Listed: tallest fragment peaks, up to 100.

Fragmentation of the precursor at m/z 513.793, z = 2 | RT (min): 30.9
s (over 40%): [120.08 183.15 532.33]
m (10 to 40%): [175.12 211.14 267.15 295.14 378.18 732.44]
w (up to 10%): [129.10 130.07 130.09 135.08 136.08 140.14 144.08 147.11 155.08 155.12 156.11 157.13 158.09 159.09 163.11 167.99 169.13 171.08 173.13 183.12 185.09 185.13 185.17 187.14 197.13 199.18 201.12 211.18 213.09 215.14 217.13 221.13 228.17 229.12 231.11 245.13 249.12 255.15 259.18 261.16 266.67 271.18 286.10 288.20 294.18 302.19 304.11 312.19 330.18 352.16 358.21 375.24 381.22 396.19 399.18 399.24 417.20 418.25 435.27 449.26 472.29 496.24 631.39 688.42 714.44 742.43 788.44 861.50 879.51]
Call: FFTVPFLR
Match confidence: almost certain, 99%
Modifications: none | Formula: C53H75N11O10 | Theoretical neutral mass: 1025.5698 Da | Backbone bonds with an ion: 7 of 7 | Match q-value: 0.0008 | From protein: UDP-N-acetylhexosamine pyrophosphorylase (UAP1, Q16222) | Organism: Homo sapiens | Neutral mass: 1025.571 Da
Marked peaks: 175.12 = y1 | 288.20 = y2 | 435.27 = y3 | 532.33 = y4 | 266.67 = y4++ | 631.39 = y5 | 732.44 = y6 | 879.51 = y7 | 295.14 = b2 | 396.19 = b3 | 158.09 = y1-NH3 | 271.18 = y2-NH3 | 418.25 = y3-NH3 | 714.44 = y6-H2O | 358.21 = y6-NH3++ | 861.50 = y7-H2O | 378.18 = b3-H2O | 267.15 = a2 | 169.13 = int(VP-CO) | 173.13 = int(TV-CO) | 183.12 = int(TV-H2O) | 197.13 = int(VP) | 201.12 = int(TV) | 217.13 = int(PF-CO) | 221.13 = int(FT-CO) | 231.11 = int(FT-H2O) | 245.13 = int(PF) | 249.12 = int(FT) | 261.16 = int(FL) | 120.08 = Imm-F

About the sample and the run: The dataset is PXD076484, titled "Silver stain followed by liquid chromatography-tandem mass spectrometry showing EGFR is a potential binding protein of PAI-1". Derived from Homo sapiens. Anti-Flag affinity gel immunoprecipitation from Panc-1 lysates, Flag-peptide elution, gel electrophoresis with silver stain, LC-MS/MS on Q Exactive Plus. Conditions of this sample: strain: Panc-1; material: pancreatic ductal adenocarcinoma cells; treatment: pull-down with bait Flag-PAI-1; extract: anti-Flag immunoprecipitate. For digestion, trypsin was used. MS instrument: Q Exactive Plus | fragmentation: HCD.